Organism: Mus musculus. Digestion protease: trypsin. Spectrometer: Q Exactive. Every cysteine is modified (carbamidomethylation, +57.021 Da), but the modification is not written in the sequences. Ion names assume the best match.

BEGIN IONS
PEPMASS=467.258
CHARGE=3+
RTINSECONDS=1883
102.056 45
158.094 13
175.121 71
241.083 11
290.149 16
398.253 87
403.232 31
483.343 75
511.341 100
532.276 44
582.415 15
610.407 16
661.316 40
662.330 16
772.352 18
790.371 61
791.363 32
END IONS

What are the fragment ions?
511.341 (b4), 398.253 (b3), 483.343 (a4), 175.121 (y1), 790.371 (y6), 102.056 (E immonium), 532.276 (y4), 661.316 (y5), 403.232 (y3), 772.352 (y6-H2O), 610.407 (b5), 290.149 (y2), 582.415 (a5), 158.094 (y1-NH3)

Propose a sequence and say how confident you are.
1. RIQLVEEELDR | 99%

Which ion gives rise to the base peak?
Assignment for m/z 511.341: b4, i.e. the first 4 residues (RIQL), charge 1+.